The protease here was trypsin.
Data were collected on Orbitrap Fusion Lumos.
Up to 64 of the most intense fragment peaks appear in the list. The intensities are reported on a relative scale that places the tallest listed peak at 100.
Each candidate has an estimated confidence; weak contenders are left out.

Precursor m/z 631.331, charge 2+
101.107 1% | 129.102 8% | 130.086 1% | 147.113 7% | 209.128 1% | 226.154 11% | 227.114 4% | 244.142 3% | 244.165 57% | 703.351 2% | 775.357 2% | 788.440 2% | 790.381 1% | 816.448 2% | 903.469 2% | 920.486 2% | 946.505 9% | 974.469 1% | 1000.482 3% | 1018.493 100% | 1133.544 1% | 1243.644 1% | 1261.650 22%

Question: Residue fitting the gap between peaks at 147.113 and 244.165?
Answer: Delta = 97.052; match: proline (P) (residue mass 97.053).

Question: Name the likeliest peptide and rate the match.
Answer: SRPNFTISDPK - high

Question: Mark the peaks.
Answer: 101.107 = imm K, 129.102 = y1-18, 130.086 = y1-17, 147.113 = y1, 226.154 = y2-18, 227.114 = b2-17, 244.142 = b2, 244.165 = y2, 703.351 = b6, 903.469 = b8, 1000.482 = b9-18, 1018.493 = b9, 1261.650 = prec

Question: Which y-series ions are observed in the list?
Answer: y1 and y2.